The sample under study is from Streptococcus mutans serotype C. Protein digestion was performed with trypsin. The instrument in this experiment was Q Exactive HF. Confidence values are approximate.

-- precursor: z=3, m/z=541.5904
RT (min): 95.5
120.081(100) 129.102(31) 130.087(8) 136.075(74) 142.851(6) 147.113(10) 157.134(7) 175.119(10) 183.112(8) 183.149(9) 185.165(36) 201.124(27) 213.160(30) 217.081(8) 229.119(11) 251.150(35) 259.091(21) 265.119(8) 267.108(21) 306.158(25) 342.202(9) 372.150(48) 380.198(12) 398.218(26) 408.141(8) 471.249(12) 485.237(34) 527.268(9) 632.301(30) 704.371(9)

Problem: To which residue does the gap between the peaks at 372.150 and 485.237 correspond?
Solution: The spacing comes out at 113.087. That corresponds to leucine or isoleucine (L/I), residue mass 113.084.

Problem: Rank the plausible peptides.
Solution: IVEEYEDLFLHES - 0.99

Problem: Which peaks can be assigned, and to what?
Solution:
m/z 120.081: Imm-F
m/z 136.075: Imm-Y
m/z 372.150: y3
m/z 185.165: a2
m/z 251.150: int(LH)
m/z 485.237: y4
m/z 632.301: y5
m/z 213.160: b2
m/z 201.124: int(VE-CO)
m/z 398.218: int(FLH)
m/z 259.091: int(EE)
m/z 267.108: int(HE)
m/z 471.249: b4
m/z 229.119: int(VE)
m/z 342.202: b3
m/z 217.081: y2-H2O
m/z 408.141: int(YED)